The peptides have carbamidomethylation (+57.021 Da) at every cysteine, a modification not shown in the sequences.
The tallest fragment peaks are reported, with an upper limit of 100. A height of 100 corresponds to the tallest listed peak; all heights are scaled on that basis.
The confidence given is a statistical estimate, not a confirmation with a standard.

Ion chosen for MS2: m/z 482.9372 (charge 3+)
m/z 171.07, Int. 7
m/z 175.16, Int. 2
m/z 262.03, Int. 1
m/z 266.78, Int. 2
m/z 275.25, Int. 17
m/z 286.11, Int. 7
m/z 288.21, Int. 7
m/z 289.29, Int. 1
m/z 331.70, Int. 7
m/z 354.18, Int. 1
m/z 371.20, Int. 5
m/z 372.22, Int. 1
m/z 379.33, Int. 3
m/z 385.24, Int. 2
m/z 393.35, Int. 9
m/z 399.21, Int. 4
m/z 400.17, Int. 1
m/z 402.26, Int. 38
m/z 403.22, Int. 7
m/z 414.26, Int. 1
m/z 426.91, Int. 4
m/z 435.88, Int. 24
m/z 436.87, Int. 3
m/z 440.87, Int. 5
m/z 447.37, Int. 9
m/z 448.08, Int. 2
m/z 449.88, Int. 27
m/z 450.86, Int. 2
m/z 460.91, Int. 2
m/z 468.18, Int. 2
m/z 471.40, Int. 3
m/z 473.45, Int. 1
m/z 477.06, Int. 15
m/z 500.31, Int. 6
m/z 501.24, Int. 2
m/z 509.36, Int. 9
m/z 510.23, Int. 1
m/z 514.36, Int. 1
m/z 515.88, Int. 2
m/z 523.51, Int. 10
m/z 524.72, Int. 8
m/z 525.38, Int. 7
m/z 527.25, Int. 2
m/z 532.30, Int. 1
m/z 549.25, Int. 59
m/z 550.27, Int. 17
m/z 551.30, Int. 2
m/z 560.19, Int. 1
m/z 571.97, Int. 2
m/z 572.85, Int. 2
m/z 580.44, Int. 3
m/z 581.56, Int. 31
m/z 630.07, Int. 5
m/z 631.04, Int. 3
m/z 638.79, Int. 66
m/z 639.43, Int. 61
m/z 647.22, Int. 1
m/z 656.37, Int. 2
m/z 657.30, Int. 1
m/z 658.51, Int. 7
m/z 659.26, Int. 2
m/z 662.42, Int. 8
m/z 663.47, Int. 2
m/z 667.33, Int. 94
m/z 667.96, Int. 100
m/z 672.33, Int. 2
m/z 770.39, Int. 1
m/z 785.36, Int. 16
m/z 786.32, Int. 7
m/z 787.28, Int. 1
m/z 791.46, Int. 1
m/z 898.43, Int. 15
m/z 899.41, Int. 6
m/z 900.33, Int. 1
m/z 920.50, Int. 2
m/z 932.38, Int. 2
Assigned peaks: b2 = 171.07, y4^2+ = 275.25, b3 = 286.11, y2 = 288.21, y5^2+ = 331.70, a4 = 371.20, b7^2+ = 393.35, b4 = 399.21, b4 isotope = 400.17, y3 = 402.26, y3 isotope = 403.22, b8^2+ = 449.88, prec-H2O^3+ = 477.06, b5-H2O = 509.36, b5-H2O isotope = 510.23, b9^2+ = 523.51, y4 = 549.25, y4 isotope = 550.27, b10^2+ = 580.44, y9^2+ = 581.56, y10^2+ = 638.79, b6 = 656.37, b6 isotope = 657.30, y5 = 662.42, y5 isotope = 663.47, y11^2+ = 667.33, b7 = 785.36, b7 isotope = 786.32, b8 = 898.43, b8 isotope = 899.41
Top candidate: LGDLKEELFNLR (confident)
Mods: none
Mass error: +1.3 ppm
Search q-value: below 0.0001
Protein match: Large ribosomal subunit protein uL29 (rpmC, A0AAC9QT62)
Protein positions: 18-29
Neutral mass: 1445.790 Da

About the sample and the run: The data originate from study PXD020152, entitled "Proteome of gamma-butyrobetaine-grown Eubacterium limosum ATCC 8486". The biological material was derived from Eubacterium limosum. The digesting enzyme was trypsin. Note that the instrument was Orbitrap Fusion. Fragment m/z values are accurate only to about 0.5.